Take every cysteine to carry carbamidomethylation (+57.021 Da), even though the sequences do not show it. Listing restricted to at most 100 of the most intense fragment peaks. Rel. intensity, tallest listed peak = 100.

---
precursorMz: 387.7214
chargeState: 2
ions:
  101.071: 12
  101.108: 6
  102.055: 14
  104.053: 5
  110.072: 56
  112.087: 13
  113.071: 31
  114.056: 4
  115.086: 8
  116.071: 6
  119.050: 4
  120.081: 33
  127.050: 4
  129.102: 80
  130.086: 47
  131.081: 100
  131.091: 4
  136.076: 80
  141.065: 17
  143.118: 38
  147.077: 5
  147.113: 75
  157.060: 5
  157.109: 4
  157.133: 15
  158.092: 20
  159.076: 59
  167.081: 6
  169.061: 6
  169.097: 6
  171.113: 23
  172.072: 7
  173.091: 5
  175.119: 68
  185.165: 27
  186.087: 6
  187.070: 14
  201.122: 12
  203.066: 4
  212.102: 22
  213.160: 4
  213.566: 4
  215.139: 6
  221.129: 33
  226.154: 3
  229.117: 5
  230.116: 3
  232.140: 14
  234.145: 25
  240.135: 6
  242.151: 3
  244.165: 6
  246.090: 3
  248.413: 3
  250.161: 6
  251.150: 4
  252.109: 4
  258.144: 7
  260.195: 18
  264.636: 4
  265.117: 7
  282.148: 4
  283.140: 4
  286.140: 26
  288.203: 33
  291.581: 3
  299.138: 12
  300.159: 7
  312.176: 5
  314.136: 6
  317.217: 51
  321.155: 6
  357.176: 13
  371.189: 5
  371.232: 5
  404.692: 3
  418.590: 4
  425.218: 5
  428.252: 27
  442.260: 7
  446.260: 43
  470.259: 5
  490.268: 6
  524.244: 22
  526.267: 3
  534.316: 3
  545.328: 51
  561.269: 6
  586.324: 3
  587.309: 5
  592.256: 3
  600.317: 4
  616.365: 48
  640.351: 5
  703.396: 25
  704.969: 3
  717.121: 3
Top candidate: ASAVEGLK
Estimated confidence: 99%
Also possible: none
Molecular formula: C33H59N9O12
Theoretical neutral mass: 773.4283 Da
Precursor mass error: -0.1 ppm
Explained intensity: 47%
Backbone bonds with an ion: 7 of 7
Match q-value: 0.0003
Organism: Neurospora crassa
Precursor neutral mass: 773.428 Da
Stretches of unproven order: none
Marked peaks: 131.081 a2+, 129.102 y1-H2O+, 147.113 y1+, 159.076 b2+, 317.217 y3+, 545.328 y5+, 616.365 y6+, 130.086 y1-NH3+, 446.260 y4+, 428.252 y4-H2O+, 286.140 int VEG, 703.396 y7+, 212.102 b3-H2O+, 260.195 y2+, 141.065 b2-H2O+, 102.055 E immonium, 357.176 int AVEG, 258.144 int SAV, 240.135 int SAV-H2O, 101.108 K immonium, 131.091 y1-NH3+ isotope, 230.116 b3+

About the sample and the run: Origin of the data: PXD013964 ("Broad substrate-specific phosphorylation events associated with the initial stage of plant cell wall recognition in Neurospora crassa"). Species sampled: Neurospora crassa. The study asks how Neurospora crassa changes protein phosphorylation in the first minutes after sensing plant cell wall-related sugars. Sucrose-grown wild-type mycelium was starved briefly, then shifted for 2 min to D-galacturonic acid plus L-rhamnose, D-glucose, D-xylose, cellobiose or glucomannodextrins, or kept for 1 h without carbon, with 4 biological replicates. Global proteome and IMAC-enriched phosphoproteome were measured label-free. Recorded for this sample: strain: FGSC 2489; genotype: wild type; medium: Vogel's salts, pre-grown on 2% sucrose; treatment: glucomannodextrins; dose: 2 mM; time: 2 minute. Proteins were subjected to digestion with trypsin. Data were collected on Q Exactive.